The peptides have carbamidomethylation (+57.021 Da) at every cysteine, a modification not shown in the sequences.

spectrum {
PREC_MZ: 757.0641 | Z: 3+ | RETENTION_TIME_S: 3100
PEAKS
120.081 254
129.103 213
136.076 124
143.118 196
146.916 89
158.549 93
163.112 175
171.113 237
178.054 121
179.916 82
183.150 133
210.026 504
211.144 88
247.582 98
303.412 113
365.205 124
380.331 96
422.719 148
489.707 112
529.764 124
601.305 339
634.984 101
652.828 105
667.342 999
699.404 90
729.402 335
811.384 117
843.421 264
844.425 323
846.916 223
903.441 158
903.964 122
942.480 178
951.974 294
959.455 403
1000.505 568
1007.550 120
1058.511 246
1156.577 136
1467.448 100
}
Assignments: 601.305 -> y6; 729.402 -> y7; 365.205 -> y7^2; 844.425 -> y8; 422.719 -> y8^2; 959.455 -> y9; 1058.511 -> y10; 529.764 -> y10^2; 652.828 -> y12^2; 811.384 -> y15^2; 846.916 -> y16^2; 903.441 -> y17^2; 951.974 -> y18^2; 1000.505 -> y19^2; 667.342 -> y19^3; 171.113 -> b2; 143.118 -> a2; 183.150 -> internal PL-28; 211.144 -> internal PL; 120.081 -> imm(F)
Potential peptides:
1) GLVPPLATTDFVVDDKGNASPR	almost certain, 99%
PTMs: none
Chemical formula: C100H161N27O33
Precursor mass error: -2.0 ppm
Explained intensity: 65%
Backbone bonds with an ion: 12 of 21
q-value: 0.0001
Residues whose order the peaks leave open: G1-L2, T8-D10, F11-V12, G17-R22

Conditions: Digestion protease: trypsin. How were the spectra acquired? On Q Exactive, using HCD.